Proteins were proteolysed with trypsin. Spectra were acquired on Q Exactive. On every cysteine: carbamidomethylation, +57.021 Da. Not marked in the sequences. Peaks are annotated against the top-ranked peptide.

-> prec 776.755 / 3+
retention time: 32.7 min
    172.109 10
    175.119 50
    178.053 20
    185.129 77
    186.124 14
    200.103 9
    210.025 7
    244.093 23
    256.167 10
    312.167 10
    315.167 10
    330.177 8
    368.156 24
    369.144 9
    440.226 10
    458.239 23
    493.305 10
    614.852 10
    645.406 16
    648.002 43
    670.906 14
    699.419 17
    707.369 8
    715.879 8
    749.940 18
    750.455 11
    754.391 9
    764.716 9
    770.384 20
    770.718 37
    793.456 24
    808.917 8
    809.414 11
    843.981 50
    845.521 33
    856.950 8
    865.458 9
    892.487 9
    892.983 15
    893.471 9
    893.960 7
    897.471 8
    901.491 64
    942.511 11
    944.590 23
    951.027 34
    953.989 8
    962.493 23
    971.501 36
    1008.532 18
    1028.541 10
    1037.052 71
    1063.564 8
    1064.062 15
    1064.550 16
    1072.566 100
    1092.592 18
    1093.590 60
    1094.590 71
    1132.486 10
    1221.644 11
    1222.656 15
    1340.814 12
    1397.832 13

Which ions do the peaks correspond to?
1072.57 = y21++, 185.13 = b2, 1037.05 = y20++, 901.49 = y17++, 175.12 = y1, 843.98 = y16++, 951.03 = y18++, 845.52 = y7, 793.46 = y15++, 944.59 = y8, 244.09 = int(AGD), 749.94 = y14++, 1008.53 = y19++, 699.42 = y13++, 645.41 = y5, 1064.06 = y21-NH3++, 892.98 = y17-NH3++, 670.91 = y12++, 1397.83 = y13, 1340.81 = y12, 942.51 = y18-NH3++, 1028.54 = y20-NH3++, 256.17 = b3, 892.49 = y17-H2O++, 1063.56 = y21-H2O++

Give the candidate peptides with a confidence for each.
ALAGDVDTSTGPGNKVSITLQKR (confident, 99%)

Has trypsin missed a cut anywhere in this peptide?
The enzyme failed to cut after K15 and K22, giving a count of 2.

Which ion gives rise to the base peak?
You are looking at y21++ at m/z 1072.566, which corresponds to the last 21 residues (AGDVDTSTGPGNKVSITLQKR), charge 2+.